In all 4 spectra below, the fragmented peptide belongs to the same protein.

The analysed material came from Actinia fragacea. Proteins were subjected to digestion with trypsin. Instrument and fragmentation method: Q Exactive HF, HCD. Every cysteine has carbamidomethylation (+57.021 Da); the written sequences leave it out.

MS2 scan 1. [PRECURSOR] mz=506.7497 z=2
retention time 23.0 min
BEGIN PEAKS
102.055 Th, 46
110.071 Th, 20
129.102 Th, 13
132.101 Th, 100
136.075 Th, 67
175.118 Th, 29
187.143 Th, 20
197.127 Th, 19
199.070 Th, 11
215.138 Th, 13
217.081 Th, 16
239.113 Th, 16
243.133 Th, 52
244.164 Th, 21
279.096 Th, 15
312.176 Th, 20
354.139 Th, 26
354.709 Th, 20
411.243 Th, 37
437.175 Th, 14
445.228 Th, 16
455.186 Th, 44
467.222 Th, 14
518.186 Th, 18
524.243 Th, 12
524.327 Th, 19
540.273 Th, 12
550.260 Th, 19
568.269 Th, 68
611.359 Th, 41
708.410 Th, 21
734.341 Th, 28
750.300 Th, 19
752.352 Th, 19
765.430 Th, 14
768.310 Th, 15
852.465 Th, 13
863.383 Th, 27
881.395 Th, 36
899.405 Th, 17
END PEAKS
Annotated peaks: {"132.101": "y1", "445.228": "y4", "899.405": "y8", "215.138": "b2", "467.222": "b4", "568.269": "b5", "752.352": "b7", "881.395": "b8", "243.133": "y2-H2O", "197.127": "b2-H2O", "550.260": "b5-H2O", "734.341": "b7-H2O", "863.383": "b8-H2O", "187.143": "a2", "540.273": "a5", "199.070": "internal-TD-H2O", "217.081": "internal-TD", "239.113": "internal-HT", "354.139": "internal-TDH", "455.186": "internal-TDHT", "102.055": "E immonium", "110.071": "H immonium"}
Match: ITDHTPSEL
Confidence in the match: 99%
Also possible: nothing close

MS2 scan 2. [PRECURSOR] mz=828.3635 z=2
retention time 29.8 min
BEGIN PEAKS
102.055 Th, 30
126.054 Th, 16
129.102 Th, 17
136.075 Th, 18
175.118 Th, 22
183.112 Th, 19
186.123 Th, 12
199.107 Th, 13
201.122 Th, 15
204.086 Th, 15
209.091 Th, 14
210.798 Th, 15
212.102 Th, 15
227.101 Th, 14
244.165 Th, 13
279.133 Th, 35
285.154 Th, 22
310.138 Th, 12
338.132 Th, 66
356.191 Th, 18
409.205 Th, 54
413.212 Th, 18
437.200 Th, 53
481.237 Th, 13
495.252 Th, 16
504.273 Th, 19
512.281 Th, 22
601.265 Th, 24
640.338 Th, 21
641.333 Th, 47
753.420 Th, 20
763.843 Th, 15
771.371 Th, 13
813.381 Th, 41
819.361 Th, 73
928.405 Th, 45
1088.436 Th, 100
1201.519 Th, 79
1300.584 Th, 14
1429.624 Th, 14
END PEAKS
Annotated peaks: {"175.118": "y1", "504.273": "y4", "641.333": "y5", "813.381": "y7", "928.405": "y8", "1088.436": "y9", "1201.519": "y10", "601.265": "y10++", "1300.584": "y11", "1429.624": "y12", "763.843": "y13++", "227.101": "b2", "209.091": "b2-H2O", "338.132": "b3-H2O", "437.200": "b4-H2O", "102.055": "a1", "199.107": "a2", "819.361": "prec-H2O++", "183.112": "internal-SL-H2O", "201.122": "internal-SL"}
Match: EPEVLCDGDHSLER
Confidence in the match: 99%
Also possible: nothing close

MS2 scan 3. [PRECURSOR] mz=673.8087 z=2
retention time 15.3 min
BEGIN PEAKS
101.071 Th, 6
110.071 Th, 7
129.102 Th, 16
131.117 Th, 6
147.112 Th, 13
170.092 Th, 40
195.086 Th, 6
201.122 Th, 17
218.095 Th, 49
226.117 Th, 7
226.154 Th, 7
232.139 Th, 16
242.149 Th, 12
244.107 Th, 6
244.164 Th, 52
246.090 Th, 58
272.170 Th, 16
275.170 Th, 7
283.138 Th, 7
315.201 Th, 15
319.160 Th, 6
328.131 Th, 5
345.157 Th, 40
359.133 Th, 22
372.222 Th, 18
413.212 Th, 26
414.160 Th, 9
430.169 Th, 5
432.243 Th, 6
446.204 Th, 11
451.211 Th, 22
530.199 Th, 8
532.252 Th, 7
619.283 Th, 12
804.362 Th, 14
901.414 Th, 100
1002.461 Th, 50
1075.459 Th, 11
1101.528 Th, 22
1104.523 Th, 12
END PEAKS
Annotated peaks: {"147.112": "y1", "275.170": "y2", "372.222": "y3", "532.252": "y4", "619.283": "y5", "804.362": "y7", "901.414": "y8", "451.211": "y8++", "1002.461": "y9", "1101.528": "y10", "246.090": "b2", "345.157": "b3", "446.204": "b4", "129.102": "y1-H2O", "328.131": "b3-NH3", "218.095": "a2", "201.122": "internal-VT", "226.117": "internal-PQ", "283.138": "internal-PGQ", "530.199": "internal-PGQSC", "101.071": "Q immonium"}
Match: NMVTPGQSCPQK
Confidence in the match: 99%
Also possible: nothing close

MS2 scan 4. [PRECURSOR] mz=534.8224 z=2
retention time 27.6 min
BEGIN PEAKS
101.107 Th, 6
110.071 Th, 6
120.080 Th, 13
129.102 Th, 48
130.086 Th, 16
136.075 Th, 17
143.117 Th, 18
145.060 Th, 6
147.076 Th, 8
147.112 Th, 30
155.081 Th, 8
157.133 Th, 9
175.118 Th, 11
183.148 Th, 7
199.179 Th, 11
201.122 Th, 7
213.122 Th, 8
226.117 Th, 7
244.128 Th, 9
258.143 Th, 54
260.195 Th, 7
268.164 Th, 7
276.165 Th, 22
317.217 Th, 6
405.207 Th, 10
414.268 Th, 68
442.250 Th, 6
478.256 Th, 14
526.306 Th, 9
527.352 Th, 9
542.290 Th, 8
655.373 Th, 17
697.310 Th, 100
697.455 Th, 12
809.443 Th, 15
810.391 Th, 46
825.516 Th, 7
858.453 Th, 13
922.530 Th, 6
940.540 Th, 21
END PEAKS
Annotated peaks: {"147.112": "y1", "260.195": "y2", "317.217": "y3", "414.268": "y4", "527.352": "y5", "697.455": "y7", "825.516": "y8", "940.540": "y9", "244.128": "b2", "542.290": "b5", "655.373": "b6", "809.443": "b8", "922.530": "b9", "129.102": "y1-H2O", "130.086": "y1-NH3", "226.117": "b2-H2O", "101.107": "a1", "526.306": "prec-NH3++", "268.164": "internal-IPG"}
Match: KDQGIIPGIK
Confidence in the match: 99%
Also possible: nothing close

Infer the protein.
Fructose-bisphosphate aldolase (LOC116288771, A0A6P8H7K2, Actinia tenebrosa).

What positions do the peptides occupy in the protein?
KDQGIIPGIK (96-105), ITDHTPSEL (151-159), EPEVLCDGDHSLER (185-198), NMVTPGQSCPQK (229-240).

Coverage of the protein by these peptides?
Of 359 residues, they cover 45 (13%).